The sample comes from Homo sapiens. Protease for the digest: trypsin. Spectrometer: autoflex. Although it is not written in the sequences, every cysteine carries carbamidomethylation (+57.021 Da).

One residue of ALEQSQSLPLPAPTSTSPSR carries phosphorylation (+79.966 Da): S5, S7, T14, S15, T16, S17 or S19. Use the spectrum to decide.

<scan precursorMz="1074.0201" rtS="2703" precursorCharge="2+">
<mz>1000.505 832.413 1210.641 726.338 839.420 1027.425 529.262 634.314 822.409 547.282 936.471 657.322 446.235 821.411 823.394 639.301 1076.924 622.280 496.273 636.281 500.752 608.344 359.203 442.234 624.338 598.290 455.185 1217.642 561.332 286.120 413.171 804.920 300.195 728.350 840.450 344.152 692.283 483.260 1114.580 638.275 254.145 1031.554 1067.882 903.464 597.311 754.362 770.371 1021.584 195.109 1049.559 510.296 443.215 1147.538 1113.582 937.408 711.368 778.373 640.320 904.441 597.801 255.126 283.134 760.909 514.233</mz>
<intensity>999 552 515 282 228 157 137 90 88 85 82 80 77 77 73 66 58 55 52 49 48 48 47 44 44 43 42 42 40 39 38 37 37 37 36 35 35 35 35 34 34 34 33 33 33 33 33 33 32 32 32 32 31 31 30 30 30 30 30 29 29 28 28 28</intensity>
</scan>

The fragment evidence, b(5) at 529.262 and b(6) at 657.322, agrees with S7 but not with S5. Fits S7, not T14: y(8) at 832.413, y(10) at 1000.505 and y(12) at 1210.641. Placement on S7 fits y(8) at 832.413, y(10) at 1000.505 and y(12) at 1210.641; placement on S15 does not. The modified site is S7, giving ALEQSQS(ph)LPLPAPTSTSPSR.

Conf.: 0.99
Fragment annotation: 1000.505: y(10), 832.413: y(8), 1210.641: y(12), 726.338: b(7)-H3PO4, 839.420: b(8)-H3PO4, 529.262: b(5), 634.314: y(6), 547.282: y(5), 936.471: b(9)-H3PO4, 657.322: b(6), 446.235: y(4), 639.301: b(6)-H2O, 500.752: y(10)^2, 359.203: y(3), 442.234: b(4), 1217.642: b(12)-H3PO4, 1114.580: y(11) iso1, 903.464: y(9), 597.311: y(12)-NH3^2, 1049.559: b(10)-H3PO4, 1147.538: b(10), 1113.582: y(11), 937.408: b(8), 760.909: y(15)-H3PO4^2